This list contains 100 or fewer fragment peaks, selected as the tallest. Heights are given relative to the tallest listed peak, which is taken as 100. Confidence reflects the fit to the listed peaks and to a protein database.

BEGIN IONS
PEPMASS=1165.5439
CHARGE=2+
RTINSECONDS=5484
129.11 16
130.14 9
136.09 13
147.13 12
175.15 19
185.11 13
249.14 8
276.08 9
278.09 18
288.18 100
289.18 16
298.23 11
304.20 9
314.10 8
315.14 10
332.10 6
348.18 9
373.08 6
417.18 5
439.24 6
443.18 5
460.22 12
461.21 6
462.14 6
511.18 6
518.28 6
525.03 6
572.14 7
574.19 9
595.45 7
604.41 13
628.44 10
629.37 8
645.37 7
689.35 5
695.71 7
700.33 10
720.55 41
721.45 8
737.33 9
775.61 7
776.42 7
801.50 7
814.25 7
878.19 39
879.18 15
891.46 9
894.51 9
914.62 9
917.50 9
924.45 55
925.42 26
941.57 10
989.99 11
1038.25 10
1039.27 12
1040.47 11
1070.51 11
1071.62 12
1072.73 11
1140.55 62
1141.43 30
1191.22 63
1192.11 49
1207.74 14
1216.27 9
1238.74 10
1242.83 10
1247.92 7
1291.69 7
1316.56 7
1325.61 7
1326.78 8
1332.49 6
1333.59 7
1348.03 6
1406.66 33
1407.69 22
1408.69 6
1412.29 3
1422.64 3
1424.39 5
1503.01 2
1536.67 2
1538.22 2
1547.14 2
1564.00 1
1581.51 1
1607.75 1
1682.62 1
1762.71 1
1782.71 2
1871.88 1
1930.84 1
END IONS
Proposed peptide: YLALDEADRMIDMGFEGDIR
ID confidence: 0.99
Mods: none
Molecular formula: C100H156N26O34S2
Precursor mass error: +0.6 ppm
Share of listed intensity explained: 34%
Cleavages seen: 9 of 19
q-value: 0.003
Source protein: Probable ATP-dependent RNA helicase DDX41 (Ddx41, Q91VN6)
Species: Mus musculus
Measured neutral mass: 2329.073 Da
Fragment matches: y2 = 288.18, y8 = 924.45, y12^2+ = 720.55, y15^2+ = 878.19, b12 = 1406.66, y8 13C = 925.42, b12 13C = 1407.69, y1 = 175.15, y4 = 460.22, b8 = 891.46, b3 = 348.18, a2 = 249.14, b11 = 1291.69, b7 = 776.42, y12-NH3 = 1422.64, y13-H2O = 1536.67, y14-H2O = 1607.75

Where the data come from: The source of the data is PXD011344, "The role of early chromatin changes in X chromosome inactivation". Material from Mus musculus was analysed. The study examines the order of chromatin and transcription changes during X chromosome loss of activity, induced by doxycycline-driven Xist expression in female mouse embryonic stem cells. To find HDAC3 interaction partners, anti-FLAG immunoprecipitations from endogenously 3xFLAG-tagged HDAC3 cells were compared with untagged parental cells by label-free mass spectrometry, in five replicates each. The sample: strain: TX1072 female embryonic stem cell line or derived clone; material: embryonic stem cell nuclear extract; extract: anti-FLAG immunoprecipitation, on-bead digest. Digested with trypsin. Which instrument and fragmentation? Orbitrap Fusion and HCD. Fragment tolerance: 0.5 m/z.